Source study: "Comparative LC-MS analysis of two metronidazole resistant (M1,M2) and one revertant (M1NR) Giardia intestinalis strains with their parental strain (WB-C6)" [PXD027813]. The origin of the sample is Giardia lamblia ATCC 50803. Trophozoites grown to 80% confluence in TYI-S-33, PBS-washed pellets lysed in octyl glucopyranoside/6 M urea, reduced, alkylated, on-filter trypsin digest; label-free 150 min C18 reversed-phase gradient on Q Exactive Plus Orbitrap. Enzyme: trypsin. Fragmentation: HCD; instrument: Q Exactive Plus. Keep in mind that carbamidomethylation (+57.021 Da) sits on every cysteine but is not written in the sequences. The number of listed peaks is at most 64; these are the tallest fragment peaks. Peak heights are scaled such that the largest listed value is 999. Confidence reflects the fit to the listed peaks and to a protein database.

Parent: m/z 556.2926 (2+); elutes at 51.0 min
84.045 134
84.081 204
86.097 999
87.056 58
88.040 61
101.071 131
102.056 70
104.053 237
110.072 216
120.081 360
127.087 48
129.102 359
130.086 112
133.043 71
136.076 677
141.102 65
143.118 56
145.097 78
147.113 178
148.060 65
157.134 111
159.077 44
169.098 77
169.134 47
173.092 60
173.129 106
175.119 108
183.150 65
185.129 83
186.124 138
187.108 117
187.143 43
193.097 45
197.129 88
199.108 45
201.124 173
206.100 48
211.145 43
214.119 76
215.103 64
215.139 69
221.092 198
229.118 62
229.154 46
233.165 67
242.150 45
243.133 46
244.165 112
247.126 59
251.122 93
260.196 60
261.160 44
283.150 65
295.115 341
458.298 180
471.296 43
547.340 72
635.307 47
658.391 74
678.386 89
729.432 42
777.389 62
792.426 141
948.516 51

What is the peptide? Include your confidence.
YGVNGYPTIK 99%

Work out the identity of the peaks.
y1 at 147.113, y2 at 260.196, y4 at 458.298, y6 at 678.386, y7 at 792.426, y9 at 948.516, b2 at 221.092, y1-18 at 129.102, y1-17 at 130.086, a2 at 193.097, Imm-K-17 at 84.081, Imm-L/I at 86.097, Imm-N at 87.056, Imm-Y at 136.076

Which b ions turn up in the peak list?
b2.

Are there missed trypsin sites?
No site was missed.

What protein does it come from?
protein disulfide-isomerase (GL50803_009413, E2RTZ3, Giardia intestinalis), residues 83 to 92 (other genes whose proteins hold it: 1).